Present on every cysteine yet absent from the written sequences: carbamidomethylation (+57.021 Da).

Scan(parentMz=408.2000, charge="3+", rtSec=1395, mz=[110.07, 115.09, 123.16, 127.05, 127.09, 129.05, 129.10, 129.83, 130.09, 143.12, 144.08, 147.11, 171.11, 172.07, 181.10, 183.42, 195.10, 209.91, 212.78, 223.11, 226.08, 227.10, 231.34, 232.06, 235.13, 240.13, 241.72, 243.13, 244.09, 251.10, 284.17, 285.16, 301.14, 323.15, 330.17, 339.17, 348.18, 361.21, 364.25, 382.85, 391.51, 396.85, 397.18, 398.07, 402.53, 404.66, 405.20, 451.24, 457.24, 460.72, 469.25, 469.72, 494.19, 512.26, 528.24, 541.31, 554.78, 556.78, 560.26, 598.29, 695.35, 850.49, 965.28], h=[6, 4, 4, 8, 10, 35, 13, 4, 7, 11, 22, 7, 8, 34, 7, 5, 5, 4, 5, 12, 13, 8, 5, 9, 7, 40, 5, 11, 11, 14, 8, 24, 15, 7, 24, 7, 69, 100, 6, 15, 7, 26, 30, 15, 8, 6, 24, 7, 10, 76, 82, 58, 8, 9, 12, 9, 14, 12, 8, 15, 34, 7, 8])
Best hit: NGLENPEGGAHK
Confidence: secure
Mods: none
Elemental formula: C50H79N17O19
Source protein: DNA-binding protein RFX5 (RFX5, P48382)
Position in protein: 268-279
Neutral mass: 1221.578 Da
Order not fixed by the main ion series: G8-A10
Peaks accounted for: 469.25 = y5+ | 460.72 = y9-H2O++ | 348.18 = y7++ | 469.72 = y9++ | 695.35 = y7+ | 172.07 = b2+ | 405.20 = y8++ | 285.16 = b3+ | 144.08 = a2+ | 598.29 = y6+ | 554.78 = y11++ | 129.10 = y1-H2O+ | 226.08 = internal-EN-H2O | 528.24 = b5+ | 143.12 = internal-GL-CO | 244.09 = internal-EN | 243.13 = internal-LE | 171.11 = internal-GL | 227.10 = internal-PE | 284.17 = y2+ | 339.17 = y7-H2O++ | 235.13 = y5++ | 130.09 = y1-NH3+ | 147.11 = y1+ | 323.15 = internal-GGAH | 110.07 = imm. H

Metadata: Derived from Homo sapiens. Enzyme: trypsin. Fragmentation = HCD.